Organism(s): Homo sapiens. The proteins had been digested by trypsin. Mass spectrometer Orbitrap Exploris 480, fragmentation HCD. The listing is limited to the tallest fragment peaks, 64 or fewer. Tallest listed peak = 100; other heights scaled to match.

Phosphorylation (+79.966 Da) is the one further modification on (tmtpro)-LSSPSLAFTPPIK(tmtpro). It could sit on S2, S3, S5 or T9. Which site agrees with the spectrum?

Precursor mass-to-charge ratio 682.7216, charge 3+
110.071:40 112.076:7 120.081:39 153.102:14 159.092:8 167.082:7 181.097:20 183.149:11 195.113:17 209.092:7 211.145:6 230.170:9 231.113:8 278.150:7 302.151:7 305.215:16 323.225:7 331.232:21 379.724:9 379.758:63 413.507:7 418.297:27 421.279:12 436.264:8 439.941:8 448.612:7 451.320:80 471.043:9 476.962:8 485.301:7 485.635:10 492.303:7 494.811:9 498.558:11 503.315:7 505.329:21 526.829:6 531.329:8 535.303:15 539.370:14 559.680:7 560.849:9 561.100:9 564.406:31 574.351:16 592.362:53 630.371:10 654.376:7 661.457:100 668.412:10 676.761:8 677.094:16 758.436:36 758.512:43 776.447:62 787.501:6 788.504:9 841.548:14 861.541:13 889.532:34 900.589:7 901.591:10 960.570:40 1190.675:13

Localization to T9 is in line with b5 at 776.447, b6 at 889.532 and b7 at 960.570; localization to S5 is not. T9 fits b3 at 592.362, b5 at 776.447 and b7 at 960.570; the alternative, S3, fails to. Localization to T9 is in line with b3 at 592.362, b5 at 776.447 and b7 at 960.570; localization to S2 is not. T9 bears the modification, and the peptide is (tmtpro)-LSSPSLAFT(ph)PPIK(tmtpro).

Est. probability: 0.99
Fragment matches: 120.081 is imm(F), 183.149 is PI-CO internal, 195.113 is PP internal, 211.145 is PI internal, 305.215 is cleaved tag, 331.232 is y3 2+, 379.758 is y4 2+, 418.297 is b1, 421.279 is y5-H3PO4 2+, 451.320 is y1, 494.811 is y6-H3PO4 2+, 505.329 is b2, 564.406 is y2, 574.351 is b3-H2O, 592.362 is b3, 661.457 is y3, 758.436 is b5-H2O, 758.512 is y4, 776.447 is b5, 841.548 is y5-H3PO4, 861.541 is a6, 889.532 is b6, 960.570 is b7, 1190.675 is b9-H3PO4